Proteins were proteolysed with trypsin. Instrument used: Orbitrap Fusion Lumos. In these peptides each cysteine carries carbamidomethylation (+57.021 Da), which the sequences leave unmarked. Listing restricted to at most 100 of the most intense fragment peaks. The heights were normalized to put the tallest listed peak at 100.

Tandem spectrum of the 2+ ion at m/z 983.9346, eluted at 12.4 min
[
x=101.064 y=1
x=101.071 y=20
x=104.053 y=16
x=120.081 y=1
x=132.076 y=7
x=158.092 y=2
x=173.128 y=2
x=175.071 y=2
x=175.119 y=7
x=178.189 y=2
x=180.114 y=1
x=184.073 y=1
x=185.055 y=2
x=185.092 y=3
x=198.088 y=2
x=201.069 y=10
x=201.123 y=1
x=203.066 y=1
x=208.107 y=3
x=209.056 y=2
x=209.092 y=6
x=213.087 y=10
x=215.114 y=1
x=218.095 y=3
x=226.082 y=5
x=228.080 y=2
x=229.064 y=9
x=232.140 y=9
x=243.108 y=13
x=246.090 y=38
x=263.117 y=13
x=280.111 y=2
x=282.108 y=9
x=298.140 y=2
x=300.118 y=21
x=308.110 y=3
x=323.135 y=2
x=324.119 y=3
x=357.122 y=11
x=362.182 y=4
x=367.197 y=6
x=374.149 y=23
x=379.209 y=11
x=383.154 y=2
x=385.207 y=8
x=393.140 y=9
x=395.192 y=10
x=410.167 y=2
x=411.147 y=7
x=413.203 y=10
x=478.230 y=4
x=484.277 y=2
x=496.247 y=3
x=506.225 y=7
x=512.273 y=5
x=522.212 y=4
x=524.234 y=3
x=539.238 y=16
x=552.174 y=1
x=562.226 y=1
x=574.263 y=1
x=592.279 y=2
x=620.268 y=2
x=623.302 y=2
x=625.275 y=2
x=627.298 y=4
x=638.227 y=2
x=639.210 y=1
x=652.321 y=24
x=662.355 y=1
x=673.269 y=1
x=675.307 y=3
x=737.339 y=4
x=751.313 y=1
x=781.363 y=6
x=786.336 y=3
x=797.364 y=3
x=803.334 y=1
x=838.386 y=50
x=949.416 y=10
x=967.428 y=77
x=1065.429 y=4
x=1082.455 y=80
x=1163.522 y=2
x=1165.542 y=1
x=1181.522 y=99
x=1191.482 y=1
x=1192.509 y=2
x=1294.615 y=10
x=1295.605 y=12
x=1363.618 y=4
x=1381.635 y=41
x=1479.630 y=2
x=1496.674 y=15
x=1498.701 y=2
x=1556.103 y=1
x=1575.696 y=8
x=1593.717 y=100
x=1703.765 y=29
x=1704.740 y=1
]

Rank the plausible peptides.
MNQPDSIVDEGELCFGR, confident

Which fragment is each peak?
175.119: y1 +R, 232.140: y2 +G, 379.209: y3 +F, 539.238: y4 +C, 652.321: y5 +L, 781.363: y6 +E, 838.386: y7 +G, 967.428: y8 +E, 1082.455: y9 +D, 1181.522: y10 +V, 1294.615: y11 +I, 1381.635: y12 +S, 1496.674: y13 +D, 1593.717: y14 +P, 797.364: y14++, 246.090: b2 +MN, 374.149: b3 +Q, 786.336: b7, 158.092: y1-NH3, 215.114: y2-NH3, 362.182: y3-NH3, 522.212: y4-NH3, 949.416: y8-H2O, 1065.429: y9-NH3, 1163.522: y10-H2O, 1363.618: y12-H2O, 1479.630: y13-NH3, 1575.696: y14-H2O, 1703.765: y15-H2O, 1704.740: y15-NH3, 228.080: b2-H2O, 229.064: b2-NH3, 357.122: b3-NH3, 218.095: a2, 173.128: internal SI-CO, 175.071: internal DS-CO, 185.055: internal DS-H2O, 185.092: internal PD-CO, 201.123: internal SI, 203.066: internal DS, 213.087: internal PD, 243.108: internal NQ, 282.108: internal PDS-H2O, 300.118: internal PDS, 413.203: internal PDSI, 512.273: internal PDSIV, 627.298: internal PDSIVD, 101.071: immonium Q, 104.053: immonium M, 120.081: immonium F

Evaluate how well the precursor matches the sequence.
Against the calculated m/z of 983.9353, the error is -0.7 ppm.

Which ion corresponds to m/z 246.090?
It is b2 at m/z 246.090: the first 2 residues (MN), charge 1+.

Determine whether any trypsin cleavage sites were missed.
The peptide contains none.

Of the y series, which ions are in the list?
y1, y2, y3, y4, y5, y6, y7, y8, y9, y10, y11, y12, y13 and y14.